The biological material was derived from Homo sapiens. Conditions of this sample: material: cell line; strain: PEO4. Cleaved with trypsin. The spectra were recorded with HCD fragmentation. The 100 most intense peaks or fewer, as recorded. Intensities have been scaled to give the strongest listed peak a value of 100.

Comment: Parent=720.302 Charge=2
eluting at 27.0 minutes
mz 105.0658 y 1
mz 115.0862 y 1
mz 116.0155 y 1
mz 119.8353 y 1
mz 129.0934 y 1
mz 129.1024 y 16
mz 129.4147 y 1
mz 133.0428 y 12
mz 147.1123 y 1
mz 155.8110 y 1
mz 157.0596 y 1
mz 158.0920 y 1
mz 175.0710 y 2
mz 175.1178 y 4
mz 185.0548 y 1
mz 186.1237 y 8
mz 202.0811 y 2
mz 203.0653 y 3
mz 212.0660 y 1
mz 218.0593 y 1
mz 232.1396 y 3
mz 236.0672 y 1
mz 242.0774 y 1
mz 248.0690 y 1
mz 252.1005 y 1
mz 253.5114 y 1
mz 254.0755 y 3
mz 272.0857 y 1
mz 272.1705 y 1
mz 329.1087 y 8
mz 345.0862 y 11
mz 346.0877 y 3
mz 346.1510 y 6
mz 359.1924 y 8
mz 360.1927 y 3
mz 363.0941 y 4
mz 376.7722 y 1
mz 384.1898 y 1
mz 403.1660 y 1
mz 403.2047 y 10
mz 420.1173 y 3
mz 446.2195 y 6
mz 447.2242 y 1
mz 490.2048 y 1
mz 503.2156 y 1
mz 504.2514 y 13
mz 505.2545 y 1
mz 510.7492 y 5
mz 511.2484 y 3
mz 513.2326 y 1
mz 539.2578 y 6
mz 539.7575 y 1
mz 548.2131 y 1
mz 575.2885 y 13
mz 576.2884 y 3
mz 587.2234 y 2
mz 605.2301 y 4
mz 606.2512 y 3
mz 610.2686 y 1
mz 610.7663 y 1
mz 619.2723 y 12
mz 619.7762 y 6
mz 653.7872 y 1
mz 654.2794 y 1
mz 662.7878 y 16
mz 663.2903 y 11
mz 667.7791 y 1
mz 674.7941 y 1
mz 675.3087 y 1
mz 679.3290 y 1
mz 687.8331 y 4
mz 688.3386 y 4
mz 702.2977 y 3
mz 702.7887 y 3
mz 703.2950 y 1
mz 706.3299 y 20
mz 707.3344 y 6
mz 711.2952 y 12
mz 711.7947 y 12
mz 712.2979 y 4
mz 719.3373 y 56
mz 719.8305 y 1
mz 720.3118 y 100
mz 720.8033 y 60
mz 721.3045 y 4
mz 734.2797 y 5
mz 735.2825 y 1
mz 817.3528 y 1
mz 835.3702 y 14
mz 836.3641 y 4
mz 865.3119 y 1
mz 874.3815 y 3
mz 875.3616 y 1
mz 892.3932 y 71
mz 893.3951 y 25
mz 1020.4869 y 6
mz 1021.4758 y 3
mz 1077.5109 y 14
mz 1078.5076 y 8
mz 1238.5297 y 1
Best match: DSC(+57.02)GKGEMATGNGR [firm, 99%]
Modifications: carbamidomethylation on C3 | Elemental formula: C53H90N20O23S2 | Monoisotopic mass: 1438.5929 Da | Intensity explained: 55% | Backbone bonds with an ion: 12 of 13 | Source protein: Prefoldin subunit 3 (VBP1, P61758) | Observed mass: 1438.589 Da | Order not fixed by the main ion series: G11-N12
Matched peaks: [(133.0428, "C(cam) immonium"), (158.0920, "y1-NH3+"), (175.0710, "a2+"), (175.1178, "y1+"), (185.0548, "b2-H2O+"), (186.1237, "GK internal"), (203.0653, "b2+"), (218.0593, "C(+57.02)G internal"), (232.1396, "y2+"), (248.0690, "SC(+57.02) internal"), (345.0862, "b3-H2O+"), (346.0877, "b3-H2O+ isotope"), (346.1510, "C(+57.02)GK internal"), (363.0941, "b3+"), (403.2047, "y4+"), (420.1173, "b4+"), (504.2514, "y5+"), (505.2545, "y5+ isotope"), (510.7492, "y10++"), (511.2484, "y10++ isotope"), (539.2578, "y11++"), (539.7575, "y11++ isotope"), (548.2131, "b5+"), (575.2885, "y6+"), (576.2884, "y6+ isotope"), (587.2234, "b6-H2O+"), (605.2301, "b6+"), (610.2686, "y12-H2O++"), (610.7663, "y12-NH3++"), (619.2723, "y12++"), (619.7762, "y12++ isotope"), (653.7872, "y13-H2O++"), (654.2794, "y13-NH3++"), (662.7878, "y13++"), (663.2903, "y13++ isotope"), (706.3299, "y7+"), (707.3344, "y7+ isotope"), (711.2952, "precursor-H2O++"), (711.7947, "precursor-NH3++"), (712.2979, "precursor-NH3++ isotope"), (734.2797, "b7+"), (735.2825, "b7+ isotope"), (817.3528, "y8-H2O+"), (835.3702, "y8+"), (865.3119, "b8+"), (874.3815, "y9-H2O+"), (875.3616, "y9-NH3+"), (892.3932, "y9+"), (893.3951, "y9+ isotope"), (1020.4869, "y10+"), (1077.5109, "y11+"), (1078.5076, "y11+ isotope")]